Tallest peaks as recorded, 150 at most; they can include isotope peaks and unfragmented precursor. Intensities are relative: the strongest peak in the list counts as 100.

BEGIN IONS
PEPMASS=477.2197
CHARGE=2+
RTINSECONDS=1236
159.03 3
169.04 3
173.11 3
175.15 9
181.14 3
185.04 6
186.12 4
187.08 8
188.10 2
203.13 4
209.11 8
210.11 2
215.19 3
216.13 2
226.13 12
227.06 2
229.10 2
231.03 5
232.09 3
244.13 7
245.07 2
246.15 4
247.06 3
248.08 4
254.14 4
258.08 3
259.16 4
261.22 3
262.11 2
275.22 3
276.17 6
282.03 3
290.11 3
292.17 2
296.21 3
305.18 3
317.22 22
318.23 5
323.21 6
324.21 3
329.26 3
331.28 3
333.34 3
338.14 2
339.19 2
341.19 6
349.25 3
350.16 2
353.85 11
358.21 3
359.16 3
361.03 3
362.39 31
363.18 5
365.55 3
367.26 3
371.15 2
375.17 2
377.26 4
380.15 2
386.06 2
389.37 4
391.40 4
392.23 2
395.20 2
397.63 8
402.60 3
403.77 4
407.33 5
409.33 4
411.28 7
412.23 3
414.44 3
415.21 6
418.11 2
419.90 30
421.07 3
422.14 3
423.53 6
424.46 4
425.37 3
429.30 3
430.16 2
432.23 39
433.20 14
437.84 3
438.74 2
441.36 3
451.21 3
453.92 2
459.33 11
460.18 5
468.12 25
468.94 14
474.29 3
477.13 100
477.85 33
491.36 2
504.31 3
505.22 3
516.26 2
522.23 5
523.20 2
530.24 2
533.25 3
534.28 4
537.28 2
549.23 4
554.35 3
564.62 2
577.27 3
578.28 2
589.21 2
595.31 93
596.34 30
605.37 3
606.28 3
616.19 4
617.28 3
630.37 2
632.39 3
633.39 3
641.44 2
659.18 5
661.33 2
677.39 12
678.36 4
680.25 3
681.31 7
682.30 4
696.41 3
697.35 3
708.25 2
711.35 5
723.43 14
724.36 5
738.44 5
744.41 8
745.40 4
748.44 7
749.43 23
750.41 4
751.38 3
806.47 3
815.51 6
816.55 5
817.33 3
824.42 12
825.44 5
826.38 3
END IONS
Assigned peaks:
175.15	y1
203.13	a2
246.15	y2
317.22	y3
341.19	b3-H2O
359.16	b3
362.39	y6++
419.90	y7++
432.23	y4
433.20	y4 M+1
468.12	p-H2O++
522.23	b4
595.31	y5
596.34	y5 M+1
723.43	y6
724.36	y6 M+1
Proposed peptide: DDKYDAAR - high
Modifications: none; Elemental formula: C39H60N12O16; Monoisotopic mass: 952.4250 Da; Precursor error: -0.2 ppm; Intensity explained: 34%; Cleavages seen: 7 of 7; Neutral mass: 952.425 Da

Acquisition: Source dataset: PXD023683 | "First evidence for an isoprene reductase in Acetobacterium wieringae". Digestion: trypsin. Precursors were fragmented using HCD; instrument: Orbitrap Fusion Lumos. Fragment masses are of low resolution, good to about 0.5 m/z.